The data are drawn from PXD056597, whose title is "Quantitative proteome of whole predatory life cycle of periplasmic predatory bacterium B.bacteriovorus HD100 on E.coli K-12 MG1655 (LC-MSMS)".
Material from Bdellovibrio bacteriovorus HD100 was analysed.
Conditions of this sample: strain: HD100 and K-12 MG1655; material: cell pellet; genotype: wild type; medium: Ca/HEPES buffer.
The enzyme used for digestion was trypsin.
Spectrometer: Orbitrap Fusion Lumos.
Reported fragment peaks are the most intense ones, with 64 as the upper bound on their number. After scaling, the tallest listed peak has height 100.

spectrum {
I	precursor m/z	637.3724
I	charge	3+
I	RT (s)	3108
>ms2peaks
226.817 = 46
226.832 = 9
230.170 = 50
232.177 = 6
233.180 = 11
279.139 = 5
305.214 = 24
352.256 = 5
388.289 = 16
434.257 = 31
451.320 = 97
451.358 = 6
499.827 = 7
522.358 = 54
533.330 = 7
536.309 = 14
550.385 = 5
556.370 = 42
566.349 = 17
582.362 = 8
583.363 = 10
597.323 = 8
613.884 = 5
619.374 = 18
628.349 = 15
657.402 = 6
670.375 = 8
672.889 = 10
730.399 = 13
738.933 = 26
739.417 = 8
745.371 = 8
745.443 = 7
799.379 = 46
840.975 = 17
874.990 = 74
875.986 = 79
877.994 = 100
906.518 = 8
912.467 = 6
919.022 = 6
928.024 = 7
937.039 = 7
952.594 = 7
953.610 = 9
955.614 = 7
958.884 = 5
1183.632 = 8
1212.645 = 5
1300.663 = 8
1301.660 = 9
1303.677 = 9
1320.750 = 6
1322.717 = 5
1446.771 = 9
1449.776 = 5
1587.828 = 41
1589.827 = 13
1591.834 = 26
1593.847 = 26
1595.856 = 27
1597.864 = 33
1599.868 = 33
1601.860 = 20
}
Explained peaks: 451.320 y(1)+ | 566.349 y(2)+ | 499.827 y(3)++ | 556.370 y(4)++ | 613.884 y(5)++ | 657.402 y(6)++ | 738.933 y(7)++ | 434.257 b(1)+ | 597.323 b(2)+ | 799.379 b(4)+ | 912.467 b(5)+ | 672.889 b(6)++ | 730.399 b(7)++ | 305.214 cleaved tag
Candidates, best first:
1. (+304.21)-EYSDLK(+304.21)DK(+304.21) (confidence 99%)
PTMs: a TMTpro tag on the N-terminus, a TMTpro tag on K6 and a TMTpro tag on K8
Chemical formula: C67[13C]21H143N13[15N]6O26
Theoretical neutral mass: 1909.0978 Da
Intensity explained: 27%
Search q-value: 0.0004
Organism: Bdellovibrio bacteriovorus
Observed mass: 1909.095 Da